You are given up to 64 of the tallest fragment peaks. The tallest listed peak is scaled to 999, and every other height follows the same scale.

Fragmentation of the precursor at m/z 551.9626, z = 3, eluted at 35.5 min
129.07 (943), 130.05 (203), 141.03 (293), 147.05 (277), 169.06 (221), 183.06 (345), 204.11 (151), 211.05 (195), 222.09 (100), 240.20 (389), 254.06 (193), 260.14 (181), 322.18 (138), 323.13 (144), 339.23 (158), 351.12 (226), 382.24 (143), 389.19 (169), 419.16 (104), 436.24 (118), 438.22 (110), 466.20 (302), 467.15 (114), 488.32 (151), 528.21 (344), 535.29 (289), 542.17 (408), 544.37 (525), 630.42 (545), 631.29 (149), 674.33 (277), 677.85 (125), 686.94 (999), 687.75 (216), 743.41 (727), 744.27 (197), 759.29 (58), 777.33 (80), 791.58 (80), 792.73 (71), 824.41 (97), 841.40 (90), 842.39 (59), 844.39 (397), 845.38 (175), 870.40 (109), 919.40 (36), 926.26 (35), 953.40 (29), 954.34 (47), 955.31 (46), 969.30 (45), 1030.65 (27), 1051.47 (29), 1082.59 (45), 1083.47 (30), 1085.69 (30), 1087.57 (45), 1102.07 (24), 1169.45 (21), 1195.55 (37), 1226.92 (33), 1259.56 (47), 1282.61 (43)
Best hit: APLLGDGPRPFNQSGK
Probability: 0.99
Modified residues: none | Formula: C73H116N22O22 | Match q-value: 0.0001 | Observed mass: 1652.866 Da | Order not shown by the fragments: G5-D6, P8-R9, P10-N12, Q13-S14
Peak identities:
mz,ion
129.07,y1-H2O
141.03,a2
147.05,y1
169.06,b2
204.11,y2
254.06,a3
389.19,y7++
419.16,y4
528.21,y15+++
535.29,y10-H2O++
544.37,y10++
630.42,y12++
677.85,y13-H2O++
686.94,y13++
743.41,y14++
759.29,y7-H2O
777.33,y7
1030.65,y9
1087.57,y10
1259.56,y12

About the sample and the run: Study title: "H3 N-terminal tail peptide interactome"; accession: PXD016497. Source organism: Xenopus laevis. Recorded for this sample: material: egg extract; extract: biotinylated H3.3 N-terminal tail peptide pull-down, streptavidin beads. Peptides were generated by digestion with trypsin. Tandem mass spectra were obtained on Orbitrap Fusion by means of HCD fragmentation. Fragment m/z values are accurate only to about 0.5.